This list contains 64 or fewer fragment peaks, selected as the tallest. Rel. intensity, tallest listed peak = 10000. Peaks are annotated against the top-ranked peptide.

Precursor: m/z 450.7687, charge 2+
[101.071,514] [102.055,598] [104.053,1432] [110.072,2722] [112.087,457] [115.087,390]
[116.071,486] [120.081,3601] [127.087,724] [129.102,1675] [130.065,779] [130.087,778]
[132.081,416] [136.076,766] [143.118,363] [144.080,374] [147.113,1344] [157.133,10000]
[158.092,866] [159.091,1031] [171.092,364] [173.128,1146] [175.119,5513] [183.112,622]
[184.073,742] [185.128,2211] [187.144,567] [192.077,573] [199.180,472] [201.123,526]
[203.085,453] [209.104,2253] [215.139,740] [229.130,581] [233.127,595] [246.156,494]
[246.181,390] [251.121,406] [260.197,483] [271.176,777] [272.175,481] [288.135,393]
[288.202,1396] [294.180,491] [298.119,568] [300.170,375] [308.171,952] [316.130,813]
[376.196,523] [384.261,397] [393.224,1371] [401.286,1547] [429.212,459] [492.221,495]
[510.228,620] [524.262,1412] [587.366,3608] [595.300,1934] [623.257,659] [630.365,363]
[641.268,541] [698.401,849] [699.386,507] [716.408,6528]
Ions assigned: 102.055 [imm E]; 112.087 [imm R-NH3]; 157.133 [a2]; 158.092 [y1-NH3]; 159.091 [imm W]; 175.119 [y1]; 185.128 [b2]; 271.176 [y2-NH3]; 272.175 [internal-WL-CO]; 288.135 [internal-EW-CO]; 288.202 [y2]; 298.119 [internal-EW-H2O]; 300.170 [internal-WL]; 316.130 [internal-EW]; 384.261 [y3-NH3]; 401.286 [y3]; 429.212 [internal-IEW]; 587.366 [y4]; 698.401 [y5-H2O]; 699.386 [y5-NH3]; 716.408 [y5]
Top hit: AIEWLIR (99%)
Modifications: none | Formula: C43H69N11O10 | Error: -0.0 ppm | Share of listed intensity explained: 51% | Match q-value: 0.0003 | Organism: Neurospora crassa

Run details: The sample derives from Neurospora crassa. Sample details: strain: FGSC 2489; genotype: wild type; medium: Vogel's salts, pre-grown on 2% sucrose; treatment: glucomannodextrins; dose: 2 mM; time: 2 minute. Digestion was done with trypsin. Data acquired on Q Exactive.